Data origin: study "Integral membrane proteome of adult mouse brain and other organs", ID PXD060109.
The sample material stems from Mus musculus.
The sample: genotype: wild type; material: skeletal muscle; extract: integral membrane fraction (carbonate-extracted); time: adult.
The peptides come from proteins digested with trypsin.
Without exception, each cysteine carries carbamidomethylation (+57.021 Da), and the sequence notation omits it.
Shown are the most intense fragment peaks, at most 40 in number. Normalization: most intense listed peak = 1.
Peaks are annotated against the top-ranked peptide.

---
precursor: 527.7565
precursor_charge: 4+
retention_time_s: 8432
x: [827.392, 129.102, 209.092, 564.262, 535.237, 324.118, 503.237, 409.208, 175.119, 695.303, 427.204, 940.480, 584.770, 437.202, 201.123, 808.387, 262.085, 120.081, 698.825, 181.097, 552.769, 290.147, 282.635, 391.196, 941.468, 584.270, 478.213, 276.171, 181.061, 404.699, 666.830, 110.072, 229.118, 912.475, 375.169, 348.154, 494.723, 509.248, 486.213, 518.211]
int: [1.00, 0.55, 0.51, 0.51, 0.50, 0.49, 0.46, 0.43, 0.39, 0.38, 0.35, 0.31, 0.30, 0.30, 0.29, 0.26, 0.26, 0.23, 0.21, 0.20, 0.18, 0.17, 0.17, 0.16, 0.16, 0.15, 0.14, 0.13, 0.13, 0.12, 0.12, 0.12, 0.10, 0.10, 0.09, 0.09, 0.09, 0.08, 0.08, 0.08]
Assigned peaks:
mz,ion
175.12,y1
290.15,y2
427.20,y3
564.26,y4
282.64,y4^2+
695.30,y5
348.15,y5^2+
808.39,y6
404.70,y6^2+
478.21,y7^2+
535.24,y8^2+
584.77,y9^2+
698.83,y11^2+
209.09,b2
324.12,b3
437.20,b4
584.27,b5
827.39,b7
940.48,b8
503.24,y8-CH4SO^2+
552.77,y9-CH4SO^2+
666.83,y11-CH4SO^2+
181.10,a2
409.21,a4
912.48,a8
201.12,int DL-CO
229.12,int DL
262.09,int NM(ox)
276.17,int FK
375.17,int NM(ox)L
391.20,int FKD
110.07,immonium H
120.08,immonium F
Suggested sequence: (pyro)-QPDLFKDIVNM(ox)LMHHDR
Estimated confidence: 99%
Elemental formula: C92H142N26O27S2
Monoisotopic mass: 2106.9979 Da
Error: -0.5 ppm
Backbone bonds with an ion: 15 of 16